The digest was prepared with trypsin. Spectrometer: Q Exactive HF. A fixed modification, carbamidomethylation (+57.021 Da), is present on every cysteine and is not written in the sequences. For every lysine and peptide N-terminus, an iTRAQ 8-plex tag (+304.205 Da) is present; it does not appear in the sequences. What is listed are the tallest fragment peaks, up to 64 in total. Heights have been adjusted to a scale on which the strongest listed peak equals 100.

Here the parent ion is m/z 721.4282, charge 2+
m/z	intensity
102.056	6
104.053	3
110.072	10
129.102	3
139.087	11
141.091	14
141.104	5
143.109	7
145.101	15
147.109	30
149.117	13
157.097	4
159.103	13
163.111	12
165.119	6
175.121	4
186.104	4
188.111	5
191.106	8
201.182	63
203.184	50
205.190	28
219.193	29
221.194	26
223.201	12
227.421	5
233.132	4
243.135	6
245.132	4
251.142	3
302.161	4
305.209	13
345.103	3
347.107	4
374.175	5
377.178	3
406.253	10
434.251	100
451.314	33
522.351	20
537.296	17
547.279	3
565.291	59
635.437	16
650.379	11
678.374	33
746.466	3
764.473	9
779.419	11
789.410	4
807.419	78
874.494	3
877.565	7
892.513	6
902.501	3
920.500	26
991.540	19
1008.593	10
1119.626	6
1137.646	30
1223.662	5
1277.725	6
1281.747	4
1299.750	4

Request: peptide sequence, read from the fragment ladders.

With m/z 721.4282 and charge 2+, the precursor has a neutral mass of 1440.842 Da.

y series read C-terminus first; origin at water plus a proton (19.018):
y1 451.314: +432.296 = K(+304.21)
y2 522.351: +71.037 = A
y3 635.437: +113.086 = L/I
y4 764.473: +129.036 = E
y5 877.565: +113.092 = L/I
y6 1008.593: +131.028 = M
Final y -> MH+: 433.26 = E with the terminal +304.21

From the N-terminus, the b series, with one proton (1.007) as its origin:
b1 434.251: +433.244 = E with the terminal +304.21
b2 565.291: +131.040 = M
b3 678.374: +113.083 = L/I
b4 807.419: +129.045 = E
b5 920.500: +113.081 = L/I
b6 991.540: +71.040 = A
Gap between the last b ion and the whole peptide (MH+, less water): 432.30 = K(+304.21)

The peptide matched here is EMLELAK; its mass is calculated as 1440.847 Da. The masses do not tell L from I, so that choice is not read from the ladders.

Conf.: 0.90
Not ruled out: EMIELAK (confidence 0.10)
Assigned peaks under the best match: 102.056 immonium E; 104.053 immonium M; 245.132 internal ML; 305.209 cleaved tag; 406.253 a1; 434.251 b1; 451.314 y1; 522.351 y2; 537.296 a2; 547.279 b2-H2O; 565.291 b2; 635.437 y3; 650.379 a3; 678.374 b3; 746.466 y4-H2O; 764.473 y4; 779.419 a4; 789.410 b4-H2O; 807.419 b4; 877.565 y5; 902.501 b5-H2O; 920.500 b5; 991.540 b6; 1008.593 y6